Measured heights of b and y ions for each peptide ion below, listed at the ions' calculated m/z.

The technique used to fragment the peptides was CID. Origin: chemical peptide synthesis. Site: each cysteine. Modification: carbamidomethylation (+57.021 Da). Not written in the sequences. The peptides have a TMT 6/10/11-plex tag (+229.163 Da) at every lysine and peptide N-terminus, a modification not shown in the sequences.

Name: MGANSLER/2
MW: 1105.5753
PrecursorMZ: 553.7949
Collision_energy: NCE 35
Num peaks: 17
175.119 38 y1
252.642 4 y4++
304.162 4 y2
309.664 2 y5++
361.211 22 b1
373.693 2 y7++
417.246 5 y3
418.232 10 b2
489.269 16 b3
504.278 14 y4
603.312 27 b4
618.321 8 y5
689.358 10 y6
690.344 51 b5
746.379 60 y7
803.428 52 b6
932.471 100 b7

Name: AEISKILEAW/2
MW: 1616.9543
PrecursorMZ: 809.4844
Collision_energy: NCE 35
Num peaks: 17
301.207 2 b1
430.250 9 b2
494.316 16 b5++
543.334 4 b3
550.858 27 b6++
607.400 36 b7++
630.366 2 b4
671.921 100 b8++
707.440 66 b9++
987.624 3 b5
988.603 3 y6
1075.635 8 y7
1100.708 3 b6
1188.719 7 y8
1213.792 2 b7
1317.762 4 y9
1342.835 1 b8

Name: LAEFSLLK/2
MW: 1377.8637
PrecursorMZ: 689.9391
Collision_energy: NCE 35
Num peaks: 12
343.254 41 b1
376.276 60 y1
414.291 31 b2
489.360 51 y2
543.334 100 b3
602.444 28 y3
777.434 37 b5
836.544 92 y5
890.518 45 b6
965.587 45 y6
1003.603 50 b7
1036.624 88 y7